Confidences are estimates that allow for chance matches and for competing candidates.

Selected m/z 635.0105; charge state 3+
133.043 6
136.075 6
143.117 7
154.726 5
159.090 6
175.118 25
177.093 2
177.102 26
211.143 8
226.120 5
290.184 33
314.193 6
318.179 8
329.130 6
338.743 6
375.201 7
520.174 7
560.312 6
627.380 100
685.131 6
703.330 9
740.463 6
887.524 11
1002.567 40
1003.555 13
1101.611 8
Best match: (+57.02)-FIGPAC(+57.02)VVDFLPLLER
Match probability: 70%
Observed mass: 1902.010 Da
Matched peaks:
133.04 imm. C(cam)
175.12 y1
177.10 a1
211.14 internal LP
226.12 internal GPA
290.18 a2
314.19 y5²⁺
318.18 b2
375.20 b3
627.38 y5
740.46 y6
887.52 y7

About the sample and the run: The sample originates from Phaeodactylum tricornutum. Sample conditions: material: cells. enzyme=trypsin. Measured on Q Exactive Plus.